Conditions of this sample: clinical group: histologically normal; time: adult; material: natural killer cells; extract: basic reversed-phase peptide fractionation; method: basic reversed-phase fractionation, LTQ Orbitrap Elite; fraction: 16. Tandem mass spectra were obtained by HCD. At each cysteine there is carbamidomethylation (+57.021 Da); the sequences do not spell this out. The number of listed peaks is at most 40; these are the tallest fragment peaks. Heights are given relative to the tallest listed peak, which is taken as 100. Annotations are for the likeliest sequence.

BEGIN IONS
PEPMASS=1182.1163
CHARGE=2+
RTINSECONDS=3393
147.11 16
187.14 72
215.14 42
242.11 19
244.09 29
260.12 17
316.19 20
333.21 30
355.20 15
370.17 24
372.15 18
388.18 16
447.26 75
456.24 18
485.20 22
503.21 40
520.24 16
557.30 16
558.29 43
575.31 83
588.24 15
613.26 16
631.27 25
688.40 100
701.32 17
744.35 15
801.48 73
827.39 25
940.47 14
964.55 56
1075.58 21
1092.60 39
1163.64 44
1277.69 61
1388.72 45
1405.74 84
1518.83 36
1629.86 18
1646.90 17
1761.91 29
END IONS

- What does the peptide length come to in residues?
  The peptide has 21 residues.

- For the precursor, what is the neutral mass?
  Result 2362.218 Da; calc: (m/z − 1.00728) × 2.

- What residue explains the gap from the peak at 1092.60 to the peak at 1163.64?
  The step is 71.04; alanine (A) has residue mass 71.04 and matches it.

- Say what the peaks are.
  147.11: y1, 187.14: a2, 215.14: b2, 242.11: int TGT-H2O, 244.09: int QD, 260.12: int TGT, 316.19: b3, 333.21: y3, 355.20: b4-H2O, 372.15: int QDQ, 388.18: int TGTQ, 447.26: y4, 456.24: b5-H2O, 557.30: y5-H2O, 558.29: y5-NH3, 575.31: y5, 688.40: y6, 801.48: y7, 827.39: b8-H2O, 940.47: b9-H2O, 964.55: y8, 1075.58: y9-NH3, 1092.60: y9, 1163.64: y10, 1277.69: y11, 1388.72: y12-NH3, 1405.74: y12, 1518.83: y13, 1629.86: y14-NH3, 1646.90: y14, 1761.91: y15

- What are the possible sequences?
  TITGTQDQIQNAQYLLQNSVK
Estimated confidence: confident, 99%
Other contenders: none close

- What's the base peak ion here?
  m/z 688.40, ion y6, the last 6 residues (LQNSVK), charge 1+.

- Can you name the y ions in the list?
  y1, y3, y4, y5, y6, y7, y8, y9, y10, y11, y12, y13, y14 and y15.